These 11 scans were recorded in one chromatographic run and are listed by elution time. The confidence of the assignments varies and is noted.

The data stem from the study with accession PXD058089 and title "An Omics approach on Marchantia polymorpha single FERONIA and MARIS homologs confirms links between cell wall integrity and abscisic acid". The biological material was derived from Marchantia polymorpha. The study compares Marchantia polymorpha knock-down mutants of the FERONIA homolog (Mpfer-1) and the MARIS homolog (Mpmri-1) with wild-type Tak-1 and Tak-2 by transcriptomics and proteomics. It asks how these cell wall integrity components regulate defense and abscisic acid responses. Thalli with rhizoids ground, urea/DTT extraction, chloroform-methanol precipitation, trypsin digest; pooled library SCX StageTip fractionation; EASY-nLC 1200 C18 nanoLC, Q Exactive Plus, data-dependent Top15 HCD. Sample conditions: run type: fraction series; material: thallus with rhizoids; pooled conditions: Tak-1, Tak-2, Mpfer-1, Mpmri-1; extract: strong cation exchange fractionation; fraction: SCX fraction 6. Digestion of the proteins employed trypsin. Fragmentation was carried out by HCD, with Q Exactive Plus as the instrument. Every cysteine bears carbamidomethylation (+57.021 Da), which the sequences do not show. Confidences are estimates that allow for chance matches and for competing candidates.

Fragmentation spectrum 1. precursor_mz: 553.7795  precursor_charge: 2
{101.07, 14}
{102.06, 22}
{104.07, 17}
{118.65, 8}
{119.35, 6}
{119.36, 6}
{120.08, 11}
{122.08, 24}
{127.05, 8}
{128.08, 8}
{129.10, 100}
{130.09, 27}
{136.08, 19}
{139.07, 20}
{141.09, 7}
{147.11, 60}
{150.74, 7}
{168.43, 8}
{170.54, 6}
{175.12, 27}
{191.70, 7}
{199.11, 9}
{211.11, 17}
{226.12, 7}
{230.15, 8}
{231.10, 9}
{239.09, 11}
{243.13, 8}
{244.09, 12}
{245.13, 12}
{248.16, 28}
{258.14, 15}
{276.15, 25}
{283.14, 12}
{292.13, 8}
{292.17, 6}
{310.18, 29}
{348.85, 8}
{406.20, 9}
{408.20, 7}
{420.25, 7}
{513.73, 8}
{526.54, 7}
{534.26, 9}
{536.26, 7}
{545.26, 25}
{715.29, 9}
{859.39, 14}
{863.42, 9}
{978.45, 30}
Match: KDQMNIETK, leaning
Explained peaks: 101.07: imm(Q); 102.06: imm(E); 129.10: y1-H2O; 130.09: y1-NH3; 147.11: y1; 226.12: b2-H2O; 230.15: y2-H2O; 248.16: y2; 545.26: prec-NH3++; 859.39: b7; 863.42: y7; 978.45: y8

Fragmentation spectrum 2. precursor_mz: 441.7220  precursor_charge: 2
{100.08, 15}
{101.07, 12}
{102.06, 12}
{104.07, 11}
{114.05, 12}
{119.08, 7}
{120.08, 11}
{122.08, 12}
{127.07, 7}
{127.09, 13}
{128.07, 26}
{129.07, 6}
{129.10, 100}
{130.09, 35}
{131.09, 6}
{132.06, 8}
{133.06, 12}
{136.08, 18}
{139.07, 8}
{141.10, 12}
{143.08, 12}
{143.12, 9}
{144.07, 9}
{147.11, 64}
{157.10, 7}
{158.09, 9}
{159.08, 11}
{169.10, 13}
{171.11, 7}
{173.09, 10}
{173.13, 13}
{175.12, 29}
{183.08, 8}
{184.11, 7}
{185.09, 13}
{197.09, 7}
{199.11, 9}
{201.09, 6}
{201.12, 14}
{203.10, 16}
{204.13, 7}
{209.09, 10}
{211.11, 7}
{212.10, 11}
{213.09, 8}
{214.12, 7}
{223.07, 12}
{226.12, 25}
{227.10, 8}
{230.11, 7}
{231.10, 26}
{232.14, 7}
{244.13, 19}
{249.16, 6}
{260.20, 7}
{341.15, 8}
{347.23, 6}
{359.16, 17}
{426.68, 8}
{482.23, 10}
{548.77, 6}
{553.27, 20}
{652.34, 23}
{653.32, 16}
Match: unknown

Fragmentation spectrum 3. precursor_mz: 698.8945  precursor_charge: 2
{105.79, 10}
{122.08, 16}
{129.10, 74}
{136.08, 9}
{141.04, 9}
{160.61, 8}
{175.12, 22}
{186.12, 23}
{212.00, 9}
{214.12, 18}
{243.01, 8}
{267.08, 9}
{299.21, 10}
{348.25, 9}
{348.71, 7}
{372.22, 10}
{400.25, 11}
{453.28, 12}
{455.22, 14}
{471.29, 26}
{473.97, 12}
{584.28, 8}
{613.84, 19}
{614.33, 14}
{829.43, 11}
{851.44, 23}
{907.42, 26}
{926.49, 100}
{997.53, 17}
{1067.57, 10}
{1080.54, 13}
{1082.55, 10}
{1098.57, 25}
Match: VAKTAPPSNAELAK, fairly confident
Explained peaks: 129.10: y1-H2O; 299.21: b3; 372.22: internal AKTA; 400.25: b4; 453.28: b5-H2O; 471.29: b5; 613.84: y12++; 926.49: y9; 997.53: y10; 1098.57: y11

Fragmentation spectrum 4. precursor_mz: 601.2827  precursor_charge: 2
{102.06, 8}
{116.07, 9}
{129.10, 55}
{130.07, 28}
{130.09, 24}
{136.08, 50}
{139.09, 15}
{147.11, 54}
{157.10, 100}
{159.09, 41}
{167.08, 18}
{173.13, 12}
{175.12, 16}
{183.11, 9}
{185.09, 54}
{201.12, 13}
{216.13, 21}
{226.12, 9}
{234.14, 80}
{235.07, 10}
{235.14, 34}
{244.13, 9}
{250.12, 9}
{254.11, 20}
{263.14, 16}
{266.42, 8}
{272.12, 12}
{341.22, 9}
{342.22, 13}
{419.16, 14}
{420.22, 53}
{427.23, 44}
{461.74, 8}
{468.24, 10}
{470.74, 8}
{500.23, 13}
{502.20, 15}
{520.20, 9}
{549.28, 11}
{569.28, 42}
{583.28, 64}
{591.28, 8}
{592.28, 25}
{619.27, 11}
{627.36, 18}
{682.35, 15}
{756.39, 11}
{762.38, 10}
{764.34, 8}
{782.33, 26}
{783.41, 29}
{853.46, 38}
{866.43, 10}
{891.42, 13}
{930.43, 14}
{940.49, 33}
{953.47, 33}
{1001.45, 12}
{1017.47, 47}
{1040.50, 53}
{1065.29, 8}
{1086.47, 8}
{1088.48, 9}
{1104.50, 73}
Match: no reliable match

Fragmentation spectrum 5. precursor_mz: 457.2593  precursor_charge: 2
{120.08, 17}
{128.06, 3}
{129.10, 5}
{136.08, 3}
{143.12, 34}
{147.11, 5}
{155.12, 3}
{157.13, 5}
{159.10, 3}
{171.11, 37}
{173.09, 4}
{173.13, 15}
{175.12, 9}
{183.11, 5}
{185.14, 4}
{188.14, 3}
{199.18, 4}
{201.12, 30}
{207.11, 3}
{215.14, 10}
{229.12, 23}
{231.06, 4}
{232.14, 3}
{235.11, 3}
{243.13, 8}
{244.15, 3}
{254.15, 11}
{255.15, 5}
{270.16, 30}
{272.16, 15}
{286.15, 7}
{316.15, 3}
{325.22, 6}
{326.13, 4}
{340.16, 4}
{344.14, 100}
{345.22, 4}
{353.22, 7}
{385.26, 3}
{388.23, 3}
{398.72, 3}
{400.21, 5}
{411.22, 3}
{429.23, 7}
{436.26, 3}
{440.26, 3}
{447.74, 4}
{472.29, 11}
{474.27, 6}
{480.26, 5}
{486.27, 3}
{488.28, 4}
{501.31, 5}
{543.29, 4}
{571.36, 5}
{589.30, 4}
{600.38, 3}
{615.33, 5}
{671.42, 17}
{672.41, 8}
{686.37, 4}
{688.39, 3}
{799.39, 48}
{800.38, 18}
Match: no confident match

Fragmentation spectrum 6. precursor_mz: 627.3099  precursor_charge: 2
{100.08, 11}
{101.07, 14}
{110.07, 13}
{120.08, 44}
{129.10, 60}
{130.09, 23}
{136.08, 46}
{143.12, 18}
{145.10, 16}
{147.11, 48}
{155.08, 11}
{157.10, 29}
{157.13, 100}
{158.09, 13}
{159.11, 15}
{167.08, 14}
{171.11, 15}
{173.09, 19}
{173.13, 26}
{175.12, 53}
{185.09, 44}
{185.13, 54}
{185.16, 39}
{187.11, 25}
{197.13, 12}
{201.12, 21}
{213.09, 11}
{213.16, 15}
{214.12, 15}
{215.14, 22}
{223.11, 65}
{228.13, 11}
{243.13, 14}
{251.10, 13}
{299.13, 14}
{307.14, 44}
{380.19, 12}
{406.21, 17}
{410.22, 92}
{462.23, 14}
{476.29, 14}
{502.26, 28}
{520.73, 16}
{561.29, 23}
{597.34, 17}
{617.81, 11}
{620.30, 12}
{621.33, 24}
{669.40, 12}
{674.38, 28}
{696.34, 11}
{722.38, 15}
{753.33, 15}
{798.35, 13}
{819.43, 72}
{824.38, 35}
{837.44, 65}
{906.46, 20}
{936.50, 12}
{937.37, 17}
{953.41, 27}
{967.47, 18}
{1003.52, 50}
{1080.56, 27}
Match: SYPSPTYSVPR, fairly confident
Explained peaks: 136.08: imm(Y); 158.09: y1-NH3; 175.12: y1; 223.11: a2; 251.10: b2; 410.22: y7++; 502.26: y9++; 621.33: y5; 722.38: y6; 819.43: y7; 906.46: y8; 1003.52: y9

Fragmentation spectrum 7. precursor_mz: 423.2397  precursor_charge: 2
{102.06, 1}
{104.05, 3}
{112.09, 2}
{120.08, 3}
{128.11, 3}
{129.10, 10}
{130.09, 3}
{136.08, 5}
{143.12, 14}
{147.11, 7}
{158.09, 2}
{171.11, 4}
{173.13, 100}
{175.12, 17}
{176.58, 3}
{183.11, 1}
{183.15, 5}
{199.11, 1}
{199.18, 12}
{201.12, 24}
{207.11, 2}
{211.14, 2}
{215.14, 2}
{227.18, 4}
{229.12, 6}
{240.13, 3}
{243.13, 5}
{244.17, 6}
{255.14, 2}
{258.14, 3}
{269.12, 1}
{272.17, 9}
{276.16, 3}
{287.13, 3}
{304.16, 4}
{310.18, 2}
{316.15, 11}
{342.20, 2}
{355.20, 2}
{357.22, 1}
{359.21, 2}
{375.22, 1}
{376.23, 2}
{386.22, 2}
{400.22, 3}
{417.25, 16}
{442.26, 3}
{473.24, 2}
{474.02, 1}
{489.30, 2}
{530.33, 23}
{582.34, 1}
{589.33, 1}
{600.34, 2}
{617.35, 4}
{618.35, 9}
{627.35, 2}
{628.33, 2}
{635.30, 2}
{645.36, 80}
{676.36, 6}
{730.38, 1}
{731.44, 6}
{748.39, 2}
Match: SLDILER, fairly confident
Explained peaks: 102.06: imm(E); 112.09: imm(R-NH3); 158.09: y1-NH3; 173.13: a2; 175.12: y1; 183.11: b2-H2O; 199.18: internal IL-CO; 201.12: b2; 215.14: internal LE-CO; 227.18: internal IL; 229.12: internal LD; 243.13: internal LE; 287.13: y2-NH3; 304.16: y2; 316.15: b3; 342.20: internal LDI; 400.22: y3-NH3; 417.25: y3; 530.33: y4; 627.35: y5-H2O; 628.33: y5-NH3; 645.36: y5

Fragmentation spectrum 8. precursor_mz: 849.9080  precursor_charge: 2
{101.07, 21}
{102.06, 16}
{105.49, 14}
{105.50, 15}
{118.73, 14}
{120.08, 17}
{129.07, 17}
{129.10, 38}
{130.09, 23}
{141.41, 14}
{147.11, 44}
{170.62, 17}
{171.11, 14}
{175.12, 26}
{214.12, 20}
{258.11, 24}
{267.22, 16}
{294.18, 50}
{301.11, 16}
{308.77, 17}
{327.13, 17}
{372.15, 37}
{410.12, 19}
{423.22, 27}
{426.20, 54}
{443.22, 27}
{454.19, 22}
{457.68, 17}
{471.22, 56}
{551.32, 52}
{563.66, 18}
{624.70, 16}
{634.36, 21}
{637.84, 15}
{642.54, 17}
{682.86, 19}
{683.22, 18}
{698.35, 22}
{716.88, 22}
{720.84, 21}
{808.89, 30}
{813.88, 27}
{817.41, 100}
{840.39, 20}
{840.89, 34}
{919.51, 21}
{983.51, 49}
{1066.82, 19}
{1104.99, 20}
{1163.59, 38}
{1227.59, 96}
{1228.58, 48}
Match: no reliable match

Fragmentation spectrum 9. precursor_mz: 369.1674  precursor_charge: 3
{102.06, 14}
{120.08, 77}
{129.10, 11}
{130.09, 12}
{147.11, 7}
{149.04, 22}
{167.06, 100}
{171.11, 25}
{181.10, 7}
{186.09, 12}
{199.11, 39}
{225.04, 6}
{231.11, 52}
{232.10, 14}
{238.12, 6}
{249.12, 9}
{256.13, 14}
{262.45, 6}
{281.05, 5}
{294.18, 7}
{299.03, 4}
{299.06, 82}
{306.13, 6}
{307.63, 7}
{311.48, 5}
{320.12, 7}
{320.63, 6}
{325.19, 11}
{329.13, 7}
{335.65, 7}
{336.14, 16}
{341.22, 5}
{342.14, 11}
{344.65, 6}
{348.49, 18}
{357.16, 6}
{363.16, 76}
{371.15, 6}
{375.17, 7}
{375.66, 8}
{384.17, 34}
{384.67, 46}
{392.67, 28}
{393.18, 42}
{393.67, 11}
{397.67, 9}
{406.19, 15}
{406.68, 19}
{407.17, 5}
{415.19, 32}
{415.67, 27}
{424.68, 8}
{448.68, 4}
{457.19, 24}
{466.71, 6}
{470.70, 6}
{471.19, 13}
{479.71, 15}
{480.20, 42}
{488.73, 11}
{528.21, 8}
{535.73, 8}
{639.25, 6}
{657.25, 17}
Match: no reliable match

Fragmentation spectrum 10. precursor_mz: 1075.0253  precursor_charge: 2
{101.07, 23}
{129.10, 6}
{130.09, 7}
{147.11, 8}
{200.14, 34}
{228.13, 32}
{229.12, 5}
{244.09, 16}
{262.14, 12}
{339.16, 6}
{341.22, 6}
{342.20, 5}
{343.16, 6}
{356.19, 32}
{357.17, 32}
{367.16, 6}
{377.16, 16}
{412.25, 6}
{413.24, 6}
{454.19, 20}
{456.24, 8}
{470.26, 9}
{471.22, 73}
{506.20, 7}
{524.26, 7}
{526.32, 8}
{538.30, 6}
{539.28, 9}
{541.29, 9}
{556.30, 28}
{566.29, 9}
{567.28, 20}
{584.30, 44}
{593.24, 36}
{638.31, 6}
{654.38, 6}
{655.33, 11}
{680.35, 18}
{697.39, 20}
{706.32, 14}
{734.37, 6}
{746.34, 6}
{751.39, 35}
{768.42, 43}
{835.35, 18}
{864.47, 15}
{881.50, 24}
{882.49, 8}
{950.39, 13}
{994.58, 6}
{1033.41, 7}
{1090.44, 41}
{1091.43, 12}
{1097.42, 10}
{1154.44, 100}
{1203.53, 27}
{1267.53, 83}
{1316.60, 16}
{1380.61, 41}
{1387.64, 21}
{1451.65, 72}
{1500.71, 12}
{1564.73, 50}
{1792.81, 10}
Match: not identified

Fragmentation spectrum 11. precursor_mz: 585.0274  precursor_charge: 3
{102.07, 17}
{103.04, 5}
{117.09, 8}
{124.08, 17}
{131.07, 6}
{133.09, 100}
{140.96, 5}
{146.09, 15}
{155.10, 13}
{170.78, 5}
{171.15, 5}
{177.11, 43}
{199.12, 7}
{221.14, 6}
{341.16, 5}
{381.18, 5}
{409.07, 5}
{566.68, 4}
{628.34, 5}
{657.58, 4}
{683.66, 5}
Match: unidentified